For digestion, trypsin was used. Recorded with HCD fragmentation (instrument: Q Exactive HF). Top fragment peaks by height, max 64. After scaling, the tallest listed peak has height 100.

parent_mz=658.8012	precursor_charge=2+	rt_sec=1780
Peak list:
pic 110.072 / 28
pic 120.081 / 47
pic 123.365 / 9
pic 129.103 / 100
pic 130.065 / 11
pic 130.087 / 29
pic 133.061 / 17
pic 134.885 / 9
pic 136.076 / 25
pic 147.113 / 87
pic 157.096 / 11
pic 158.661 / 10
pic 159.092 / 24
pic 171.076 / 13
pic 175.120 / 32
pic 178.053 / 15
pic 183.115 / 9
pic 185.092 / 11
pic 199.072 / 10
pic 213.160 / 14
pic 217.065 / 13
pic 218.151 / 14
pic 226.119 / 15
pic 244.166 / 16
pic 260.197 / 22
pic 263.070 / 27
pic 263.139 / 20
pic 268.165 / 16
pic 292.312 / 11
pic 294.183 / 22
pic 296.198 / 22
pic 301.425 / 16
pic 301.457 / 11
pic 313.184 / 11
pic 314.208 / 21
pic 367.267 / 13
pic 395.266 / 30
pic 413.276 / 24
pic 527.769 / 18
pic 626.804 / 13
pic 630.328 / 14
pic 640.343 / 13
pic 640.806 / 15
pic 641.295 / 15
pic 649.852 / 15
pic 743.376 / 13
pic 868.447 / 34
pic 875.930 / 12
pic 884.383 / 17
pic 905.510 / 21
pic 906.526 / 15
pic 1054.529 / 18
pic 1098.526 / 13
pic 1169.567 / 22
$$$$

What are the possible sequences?
M(+15.99)DWDENHIIK (secure)

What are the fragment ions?
129.103: y1-H2O
147.113: y1
868.447: y7
130.087: y1-NH3
110.072: H immonium
263.070: b2
159.092: W immonium
260.197: y2
1169.567: y9
527.769: y8²⁺
1054.529: y8
626.804: prec-CH4SO²⁺
199.072: b2-CH4SO

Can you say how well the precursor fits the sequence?
Calculated m/z 658.8006 implies an error of +0.9 ppm.

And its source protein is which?
Tetraspanin (cd82a, F1Q6P4), residues 155 to 164.

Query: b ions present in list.
b2.

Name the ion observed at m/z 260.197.
m/z 260.197 is y2: the last 2 residues (IK), charge 1+.